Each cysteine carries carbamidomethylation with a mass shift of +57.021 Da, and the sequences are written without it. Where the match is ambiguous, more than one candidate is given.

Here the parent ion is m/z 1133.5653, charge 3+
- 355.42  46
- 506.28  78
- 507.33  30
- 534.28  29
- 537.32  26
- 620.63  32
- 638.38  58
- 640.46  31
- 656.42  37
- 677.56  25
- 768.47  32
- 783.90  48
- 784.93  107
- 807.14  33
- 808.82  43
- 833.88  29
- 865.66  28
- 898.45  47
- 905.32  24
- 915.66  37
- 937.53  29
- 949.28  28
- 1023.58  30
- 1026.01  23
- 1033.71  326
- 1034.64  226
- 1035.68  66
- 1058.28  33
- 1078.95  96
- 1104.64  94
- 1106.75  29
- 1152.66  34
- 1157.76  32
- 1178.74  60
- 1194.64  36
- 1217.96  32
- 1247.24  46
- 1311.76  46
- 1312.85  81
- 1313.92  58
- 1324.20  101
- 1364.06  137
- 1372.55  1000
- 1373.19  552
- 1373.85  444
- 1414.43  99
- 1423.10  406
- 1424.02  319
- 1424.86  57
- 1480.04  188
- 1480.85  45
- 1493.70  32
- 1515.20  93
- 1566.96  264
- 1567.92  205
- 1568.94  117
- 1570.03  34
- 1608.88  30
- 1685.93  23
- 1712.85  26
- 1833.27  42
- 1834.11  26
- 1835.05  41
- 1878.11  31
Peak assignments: 640.46 -> y5, 768.47 -> y6, 865.66 -> y7, 1033.71 -> y9, 1104.64 -> y10, 1566.96 -> y14, 1372.55 -> y25^2+, 1423.10 -> y26^2+, 1515.20 -> y28^2+, 656.42 -> b7, 1157.76 -> y11-H2O, 537.32 -> b6-H2O, 638.38 -> b7-H2O, 1034.64 -> y9 M+1, 1567.92 -> y14 M+1
Peptide call: SPADALTPSQEFDVFGAVPFFAAPAPQSLQHR
Assignment confidence: 0.90
Not ruled out: -
Mods: none
Precursor mass error: +0.3 ppm
Matched intensity: 44%
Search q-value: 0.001
Protein's organism: Mus musculus
Order taken from the database: S1-D4, A5-L6, P8-V18, P19-A22, P24-A25, S28-R32

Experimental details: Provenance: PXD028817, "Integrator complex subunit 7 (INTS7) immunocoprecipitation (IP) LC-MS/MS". The sample originates from Mus musculus. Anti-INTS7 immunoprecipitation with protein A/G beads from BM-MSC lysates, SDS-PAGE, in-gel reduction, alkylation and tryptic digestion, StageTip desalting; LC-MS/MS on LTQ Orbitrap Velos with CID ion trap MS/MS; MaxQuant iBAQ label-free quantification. Recorded for this sample: strain: C57BL/6; material: bone marrow mesenchymal stem cells; treatment: anti-INTS7 immunoprecipitation; medium: mouse BM-MSC complete medium; extract: anti-INTS7 immunoprecipitate, in-gel digest. Proteins were proteolysed with trypsin. MS used: LTQ Orbitrap Velos. Fragments were measured at unit resolution, so match them within 0.5 m/z.